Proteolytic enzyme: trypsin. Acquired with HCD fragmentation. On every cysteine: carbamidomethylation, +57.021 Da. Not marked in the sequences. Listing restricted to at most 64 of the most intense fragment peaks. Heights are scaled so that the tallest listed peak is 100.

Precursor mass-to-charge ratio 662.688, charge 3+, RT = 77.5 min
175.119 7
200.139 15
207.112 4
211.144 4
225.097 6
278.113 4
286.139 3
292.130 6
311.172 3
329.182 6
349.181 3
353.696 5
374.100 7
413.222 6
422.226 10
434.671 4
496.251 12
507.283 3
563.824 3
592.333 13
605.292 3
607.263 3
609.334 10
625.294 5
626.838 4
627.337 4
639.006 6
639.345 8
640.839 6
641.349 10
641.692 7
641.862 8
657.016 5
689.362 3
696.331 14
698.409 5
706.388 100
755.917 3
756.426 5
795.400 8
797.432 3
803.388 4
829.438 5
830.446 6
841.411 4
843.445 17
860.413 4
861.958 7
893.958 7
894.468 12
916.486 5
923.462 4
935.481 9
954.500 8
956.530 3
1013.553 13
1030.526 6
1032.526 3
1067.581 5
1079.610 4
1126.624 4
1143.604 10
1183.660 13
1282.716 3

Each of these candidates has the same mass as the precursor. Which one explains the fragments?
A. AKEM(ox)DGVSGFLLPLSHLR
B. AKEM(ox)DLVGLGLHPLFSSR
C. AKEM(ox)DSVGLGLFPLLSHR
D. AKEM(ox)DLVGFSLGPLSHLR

B.

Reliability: very strong
Interpreted peaks:
175.119	y1
200.139	b2
211.144	int(PL)
311.172	b3-H2O
329.182	b3
349.181	y3
353.696	y6^2+
413.222	y7-H2O^2+
422.226	y7^2+
496.251	y4
507.283	y9^2+
563.824	y10^2+
592.333	y11^2+
609.334	y5
639.006	y17^3+
639.345	y17^3+ isotope
640.839	b12^2+
641.349	parent-CH4SO^3+
641.862	y12^2+
657.016	parent-NH3^3+
689.362	b13^2+
698.409	y13^2+
706.388	y6
755.917	y14^2+
803.388	b7
829.438	y15^2+
843.445	y7
860.413	b8
861.958	y16-CH4SO^2+
893.958	y16^2+
956.530	y8
1013.553	y9
1030.526	b10
1079.610	b11-CH4SO
1126.624	y10
1143.604	b11
1183.660	y11
1282.716	y12